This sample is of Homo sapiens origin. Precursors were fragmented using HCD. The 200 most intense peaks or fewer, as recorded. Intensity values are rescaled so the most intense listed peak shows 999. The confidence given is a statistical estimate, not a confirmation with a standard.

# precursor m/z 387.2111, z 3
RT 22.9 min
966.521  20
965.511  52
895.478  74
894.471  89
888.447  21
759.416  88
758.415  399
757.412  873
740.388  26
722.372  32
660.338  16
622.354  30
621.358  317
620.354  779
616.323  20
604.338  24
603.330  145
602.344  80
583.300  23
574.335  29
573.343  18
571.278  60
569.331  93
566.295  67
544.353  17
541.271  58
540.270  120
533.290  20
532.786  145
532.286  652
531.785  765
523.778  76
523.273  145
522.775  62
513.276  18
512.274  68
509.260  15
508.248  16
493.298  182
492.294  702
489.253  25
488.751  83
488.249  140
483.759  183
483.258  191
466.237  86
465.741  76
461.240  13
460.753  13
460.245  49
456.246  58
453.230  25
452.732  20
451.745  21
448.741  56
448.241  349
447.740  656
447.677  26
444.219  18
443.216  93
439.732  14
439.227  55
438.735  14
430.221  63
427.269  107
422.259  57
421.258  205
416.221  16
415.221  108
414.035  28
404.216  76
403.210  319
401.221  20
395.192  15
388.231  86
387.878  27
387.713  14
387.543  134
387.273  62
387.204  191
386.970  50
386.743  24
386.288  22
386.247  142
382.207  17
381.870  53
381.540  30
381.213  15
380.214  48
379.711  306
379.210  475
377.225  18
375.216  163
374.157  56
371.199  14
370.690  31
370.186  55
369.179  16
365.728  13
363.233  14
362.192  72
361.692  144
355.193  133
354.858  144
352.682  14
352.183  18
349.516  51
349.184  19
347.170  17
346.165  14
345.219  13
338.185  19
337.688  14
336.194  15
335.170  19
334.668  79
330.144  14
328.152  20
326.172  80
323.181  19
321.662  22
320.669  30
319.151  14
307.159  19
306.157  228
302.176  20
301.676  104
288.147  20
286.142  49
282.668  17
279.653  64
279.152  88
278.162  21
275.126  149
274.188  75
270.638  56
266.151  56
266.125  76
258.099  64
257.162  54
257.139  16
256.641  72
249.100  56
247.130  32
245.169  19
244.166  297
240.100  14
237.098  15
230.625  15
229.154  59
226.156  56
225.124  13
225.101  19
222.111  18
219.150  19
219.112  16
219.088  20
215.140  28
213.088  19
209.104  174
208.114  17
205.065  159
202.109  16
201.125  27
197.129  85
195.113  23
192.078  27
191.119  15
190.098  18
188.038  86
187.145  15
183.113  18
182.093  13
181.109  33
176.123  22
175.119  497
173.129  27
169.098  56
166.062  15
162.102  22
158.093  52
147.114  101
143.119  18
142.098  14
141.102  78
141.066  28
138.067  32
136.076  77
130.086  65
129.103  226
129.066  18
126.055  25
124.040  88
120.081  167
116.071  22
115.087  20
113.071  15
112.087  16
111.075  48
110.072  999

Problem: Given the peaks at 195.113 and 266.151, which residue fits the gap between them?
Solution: Delta = 71.038; match: alanine (A) (residue mass 71.037).

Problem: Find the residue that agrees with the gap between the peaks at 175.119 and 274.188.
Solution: The gap comes to 99.069. The residue that fits is valine (V), residue mass 99.068.

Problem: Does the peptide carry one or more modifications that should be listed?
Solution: No.

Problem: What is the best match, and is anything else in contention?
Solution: PPAHHQAFVR, probability 99%

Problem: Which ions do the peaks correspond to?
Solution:
175.119,y1
274.188,y2
421.258,y3
492.294,y4
620.354,y5
757.412,y6
379.210,y6++
894.471,y7
447.740,y7++
965.511,y8
483.258,y8++
531.785,y9++
354.858,y9+++
195.113,b2
266.151,b3
403.210,b4
202.109,b4++
540.270,b5
270.638,b5++
334.668,b6++
370.186,b7++
158.093,y1-NH3
257.162,y2-NH3
603.330,y5-NH3
740.388,y6-NH3
439.227,y7-NH3++
523.273,y9-NH3++
375.216,a4
512.274,a5
141.102,int. PA-CO
169.098,int. PA
181.109,int. AH-CO
191.119,int. AF-CO
209.104,int. AH
219.112,int. AF
247.130,int. HH-CO
266.125,int. HQ
275.126,int. HH
306.157,int. PAH
346.165,int. AHH
347.170,int. QAF
443.216,int. PAHH
571.278,int. PAHHQ
110.072,imm. H
112.087,imm. R-NH3
120.081,imm. F
111.075,imm. H isotope
176.123,y1 isotope
307.159,int. PAH isotope
335.170,b6++ isotope
355.193,y9+++ isotope
370.690,b7++ isotope
379.711,y6++ isotope
380.214,y6++ 2nd isotope
404.216,b4 isotope
422.259,y3 isotope
439.732,y7-NH3++ isotope
444.219,int. PAHH isotope
448.241,y7++ isotope
448.741,y7++ 2nd isotope
483.759,y8++ isotope
493.298,y4 isotope
513.276,a5 isotope
523.778,y9-NH3++ isotope
532.286,y9++ isotope
532.786,y9++ 2nd isotope
533.290,y9++ 3rd isotope
541.271,b5 isotope
604.338,y5-NH3 isotope
621.358,y5 isotope
758.415,y6 isotope
759.416,y6 2nd isotope
895.478,y7 isotope
966.521,y8 isotope